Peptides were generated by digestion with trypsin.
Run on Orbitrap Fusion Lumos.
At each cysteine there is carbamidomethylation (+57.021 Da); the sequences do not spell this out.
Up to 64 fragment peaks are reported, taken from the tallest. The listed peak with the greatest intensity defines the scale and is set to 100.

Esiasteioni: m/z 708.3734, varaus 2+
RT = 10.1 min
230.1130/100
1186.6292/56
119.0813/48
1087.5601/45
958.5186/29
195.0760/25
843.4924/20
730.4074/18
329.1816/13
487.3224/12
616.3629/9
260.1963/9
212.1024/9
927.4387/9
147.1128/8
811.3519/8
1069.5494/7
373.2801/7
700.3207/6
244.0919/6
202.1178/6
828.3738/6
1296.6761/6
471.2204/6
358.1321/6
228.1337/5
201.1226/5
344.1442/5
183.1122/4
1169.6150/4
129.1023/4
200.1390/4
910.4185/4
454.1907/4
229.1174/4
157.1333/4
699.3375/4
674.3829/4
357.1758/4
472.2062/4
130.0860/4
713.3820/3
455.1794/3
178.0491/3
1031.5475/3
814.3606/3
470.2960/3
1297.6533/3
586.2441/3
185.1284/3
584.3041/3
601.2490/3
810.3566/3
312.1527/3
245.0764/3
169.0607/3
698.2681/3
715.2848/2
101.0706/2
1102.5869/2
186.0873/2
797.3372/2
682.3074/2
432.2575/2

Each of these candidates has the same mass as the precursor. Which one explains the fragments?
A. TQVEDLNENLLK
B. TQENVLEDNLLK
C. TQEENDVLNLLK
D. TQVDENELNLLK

TQVEDLNENLLK, option A. Tally of matched b and y ions: 12 for A, 6 for B, 6 for C and 9 for D.

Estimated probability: 99%
Fragment assignments: 147.1128 y1 +K | 260.1963 y2 +L | 373.2801 y3 +L | 487.3224 y4 +N | 616.3629 y5 +E | 730.4074 y6 +N | 843.4924 y7 +L | 958.5186 y8 +D | 1087.5601 y9 +E | 1186.6292 y10 +V | 230.1130 b2 +TQ | 329.1816 b3 +V | 129.1023 y1-H2O | 130.0860 y1-NH3 | 470.2960 y4-NH3 | 713.3820 y6-NH3 | 1069.5494 y9-H2O | 1296.6761 y11-H2O | 1297.6533 y11-NH3 | 212.1024 b2-H2O | 312.1527 b3-NH3 | 202.1178 a2 | 200.1390 int. QV-CO | 201.1226 int. VE-CO | 228.1337 int. QV | 229.1174 int. VE | 244.0919 int. NE | 245.0764 int. ED | 344.1442 int. VED | 357.1758 int. QVE | 358.1321 int. NEN | 471.2204 int. LNEN | 472.2062 int. QVED | 101.0706 imm(Q)